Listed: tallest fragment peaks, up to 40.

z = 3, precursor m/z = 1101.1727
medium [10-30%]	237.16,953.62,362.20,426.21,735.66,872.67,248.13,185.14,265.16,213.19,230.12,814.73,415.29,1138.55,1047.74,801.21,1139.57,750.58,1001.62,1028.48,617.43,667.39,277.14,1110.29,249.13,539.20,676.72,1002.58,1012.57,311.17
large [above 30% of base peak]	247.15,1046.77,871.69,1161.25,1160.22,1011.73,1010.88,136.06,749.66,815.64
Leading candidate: TYLNGDHVTHPDFMLYDALDVVLYM(+15.99)DPM
Conf.: highly likely, 85%
Close rivals: nothing close
Modified residues: oxidation on M25
Theoretical neutral mass: 3300.4818 Da
Mass error: +4.4 ppm
Bonds covered: 10 of 27
Protein match: Glutathione S-transferase class-mu 26 kDa isozyme (P08515)
Protein positions: 141-168
Neutral mass: 3300.496 Da
Cleavage: one end was not made by the enzyme
Order not shown by the fragments: T1-Y2, L3-H10, P11-F13, Y16-D17, A18-L19, V21-M25, P27-M28
Fragment assignments: 136.06 imm Y, 237.16 a2, 247.15 y2, 265.16 b2, 362.20 y3, 735.66 b19+++, 749.66 b13++, 814.73 b14++, 871.69 b15++, 1001.62 b9 or b17-H2O++, 1010.88 b17++, 1138.55 b10, 1139.57 b10 isotope, 1160.22 b20++

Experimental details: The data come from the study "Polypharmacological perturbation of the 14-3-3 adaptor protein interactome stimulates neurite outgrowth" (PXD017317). The sample originates from Rattus norvegicus. Conditions of this sample: material: cortical neuron lysate; time: 7 days in vitro; extract: GST-14-3-3 epsilon pull-down. Proteins were subjected to digestion with trypsin. The instrument in this experiment was Orbitrap Fusion. MS2 resolution: low (0.5 m/z tolerance).